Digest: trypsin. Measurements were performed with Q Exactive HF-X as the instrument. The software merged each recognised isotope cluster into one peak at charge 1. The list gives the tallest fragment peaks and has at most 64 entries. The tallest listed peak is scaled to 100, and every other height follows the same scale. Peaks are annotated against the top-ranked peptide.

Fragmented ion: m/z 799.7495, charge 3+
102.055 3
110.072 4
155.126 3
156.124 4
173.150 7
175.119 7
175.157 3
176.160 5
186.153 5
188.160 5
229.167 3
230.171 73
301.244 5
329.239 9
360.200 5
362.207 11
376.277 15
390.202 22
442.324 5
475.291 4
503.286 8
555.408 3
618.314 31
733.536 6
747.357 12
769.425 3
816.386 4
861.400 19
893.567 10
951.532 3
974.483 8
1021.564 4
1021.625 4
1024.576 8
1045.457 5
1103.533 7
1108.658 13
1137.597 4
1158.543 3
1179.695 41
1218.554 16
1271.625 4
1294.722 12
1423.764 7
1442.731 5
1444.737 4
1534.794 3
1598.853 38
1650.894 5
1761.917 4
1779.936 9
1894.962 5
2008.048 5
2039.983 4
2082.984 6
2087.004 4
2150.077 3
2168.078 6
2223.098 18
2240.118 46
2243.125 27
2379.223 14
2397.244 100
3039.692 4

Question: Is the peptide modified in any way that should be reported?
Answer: Yes. Modification entry: a TMT 6/10/11-plex tag on the N-terminus, carbamidomethylation on C1, carbamidomethylation on C12, a TMT 6/10/11-plex tag on K13 and a TMT 6/10/11-plex tag on K14.

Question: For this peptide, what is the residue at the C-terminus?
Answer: Lysine (K)

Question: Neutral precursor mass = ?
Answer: 2396.227 Da; that is (m/z − 1.00728) times 3.

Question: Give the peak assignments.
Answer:
y1 376.277
y2 733.536
y3 893.567
y4 1021.625
y5 1108.658
y6 1179.695
y7 1294.722
y8 1423.764
y10 1650.894
y11 1779.936
y12 1894.962
y13 2008.048
b1 390.202
b2 503.286
b3 618.314
b4 747.357
b5 861.400
b6 974.483
b7 1103.533
b8 1218.554
y11-18 1761.917
a1 362.207
a2 475.291
parent 2397.244
imm. E 102.055
cleaved tag 230.171

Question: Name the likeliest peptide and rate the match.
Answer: [TMT6plex]-C[Carbamidomethyl]LDENLEDASQC[Carbamidomethyl]K[TMT6plex]K[TMT6plex], 0.99

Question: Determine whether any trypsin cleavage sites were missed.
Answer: 1, after K13.

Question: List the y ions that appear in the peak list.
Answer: y1, y2, y3, y4, y5, y6, y7, y8, y10, y11, y12 and y13.

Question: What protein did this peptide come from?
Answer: Cytochrome c oxidase assembly factor 6 homolog (COA6, Q5JTJ3), residues 68 to 81.

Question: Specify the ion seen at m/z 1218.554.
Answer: The signal at m/z 1218.554 corresponds to b8, namely the first 8 residues (CLDENLED), charge 1+.